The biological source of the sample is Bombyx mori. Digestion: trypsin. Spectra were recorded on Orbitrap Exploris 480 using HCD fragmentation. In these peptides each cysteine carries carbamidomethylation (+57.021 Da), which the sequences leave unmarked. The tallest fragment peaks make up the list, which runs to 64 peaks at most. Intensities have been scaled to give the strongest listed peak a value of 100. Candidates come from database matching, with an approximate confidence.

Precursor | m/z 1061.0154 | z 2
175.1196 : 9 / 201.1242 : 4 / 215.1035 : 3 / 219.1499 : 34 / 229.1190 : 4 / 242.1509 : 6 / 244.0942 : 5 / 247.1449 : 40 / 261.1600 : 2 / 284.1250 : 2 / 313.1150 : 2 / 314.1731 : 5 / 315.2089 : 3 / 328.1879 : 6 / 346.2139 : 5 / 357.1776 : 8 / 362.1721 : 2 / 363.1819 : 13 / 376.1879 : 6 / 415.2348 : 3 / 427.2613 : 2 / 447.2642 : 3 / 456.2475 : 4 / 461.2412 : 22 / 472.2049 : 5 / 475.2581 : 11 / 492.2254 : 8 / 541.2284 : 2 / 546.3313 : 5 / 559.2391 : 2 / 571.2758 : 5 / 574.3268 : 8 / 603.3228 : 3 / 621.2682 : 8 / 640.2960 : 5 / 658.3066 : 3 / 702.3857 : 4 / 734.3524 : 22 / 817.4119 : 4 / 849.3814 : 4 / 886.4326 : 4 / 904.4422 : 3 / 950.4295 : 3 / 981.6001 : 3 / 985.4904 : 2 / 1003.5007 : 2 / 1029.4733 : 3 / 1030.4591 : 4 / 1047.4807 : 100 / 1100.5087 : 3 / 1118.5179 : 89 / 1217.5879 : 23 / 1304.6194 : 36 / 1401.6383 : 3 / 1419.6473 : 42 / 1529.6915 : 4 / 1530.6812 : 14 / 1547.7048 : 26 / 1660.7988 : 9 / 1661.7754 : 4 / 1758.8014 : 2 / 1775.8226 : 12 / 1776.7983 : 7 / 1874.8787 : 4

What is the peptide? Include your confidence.
FVVDLQDSVAPTDIEEGMR
Reliability: high, 99%

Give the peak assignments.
{"1047.48": "y_9", "1118.52": "y_10", "1419.65": "y_13", "247.14": "b_2", "1304.62": "y_12", "219.15": "a_2", "1547.70": "y_14", "1217.59": "y_11", "461.24": "b_4", "734.35": "y_6", "1530.68": "y_14-NH3", "363.18": "y_3", "1775.82": "y_16", "1660.80": "y_15", "175.12": "y_1", "621.27": "y_5", "492.23": "y_4", "574.33": "b_5", "357.18": "internal-DLQ", "328.19": "internal-VDL", "242.15": "internal-LQ", "546.33": "a_5", "314.17": "internal-VVD", "346.21": "b_3", "244.09": "internal-QD", "472.20": "internal-DLQD", "1529.69": "y_14-H2O", "886.43": "b_8-H2O", "456.25": "internal-VDLQ", "229.12": "internal-DL", "849.38": "y_7", "201.12": "internal-DL-CO", "1874.88": "y_17", "817.41": "b_7", "1030.46": "y_9-NH3", "702.39": "b_6", "904.44": "b_8", "1100.51": "y_10-H2O", "950.43": "y_8", "215.10": "internal-VD", "1029.47": "y_9-H2O", "1401.64": "y_13-H2O", "1758.80": "y_16-NH3"}

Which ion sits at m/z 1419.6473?
The peak at m/z 1419.6473 is y_13: the last 13 residues (DSVAPTDIEEGMR), charge 1+.